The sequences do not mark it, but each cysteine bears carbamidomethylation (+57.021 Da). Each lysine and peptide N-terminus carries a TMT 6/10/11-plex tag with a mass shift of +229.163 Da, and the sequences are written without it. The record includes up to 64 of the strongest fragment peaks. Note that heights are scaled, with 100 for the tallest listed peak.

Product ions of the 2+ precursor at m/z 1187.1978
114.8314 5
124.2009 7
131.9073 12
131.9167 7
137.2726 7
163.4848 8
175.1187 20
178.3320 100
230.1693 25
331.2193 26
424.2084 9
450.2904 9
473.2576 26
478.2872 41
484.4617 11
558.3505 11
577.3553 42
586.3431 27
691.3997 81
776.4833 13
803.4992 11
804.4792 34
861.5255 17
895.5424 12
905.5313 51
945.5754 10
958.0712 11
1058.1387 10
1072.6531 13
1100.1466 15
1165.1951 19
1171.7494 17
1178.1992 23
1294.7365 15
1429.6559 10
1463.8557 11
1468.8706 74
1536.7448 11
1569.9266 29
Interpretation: TFVNITPAEVGVLVGKDR
Confidence: 99%
Theoretical neutral mass: 2372.3833 Da
Mass error: -1.0 ppm
Bonds covered: 9 of 17
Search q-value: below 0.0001
Protein: Profilin-1 (PFN1, P07737)
Position in protein: 39-56
Species: Homo sapiens
Residues whose order the peaks leave open: P7-E9, V10-L13, V14-D17
Interpreted peaks:
| m/z | ion |
|---|---|
| 175.1187 | y1 +R |
| 803.4992 | y5 |
| 1171.7494 | y9 |
| 1468.8706 | y12 +PAE |
| 1569.9266 | y13 +T |
| 331.2193 | b1 +T |
| 478.2872 | b2 +F |
| 577.3553 | b3 +V |
| 691.3997 | b4 +N |
| 804.4792 | b5 +I |
| 905.5313 | b6 +T |
| 1100.1466 | b17++ |
| 450.2904 | a2 |
| 776.4833 | a5 |
| 1178.1992 | prec-H2O++ |
| 230.1693 | whole tag |

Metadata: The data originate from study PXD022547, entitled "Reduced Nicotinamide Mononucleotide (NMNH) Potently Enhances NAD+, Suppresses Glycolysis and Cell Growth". Source species: Homo sapiens. Conditions of this sample: material: cultured cells. Proteolysis was carried out with trypsin. Instrument: Orbitrap Fusion Lumos; fragmentation: HCD.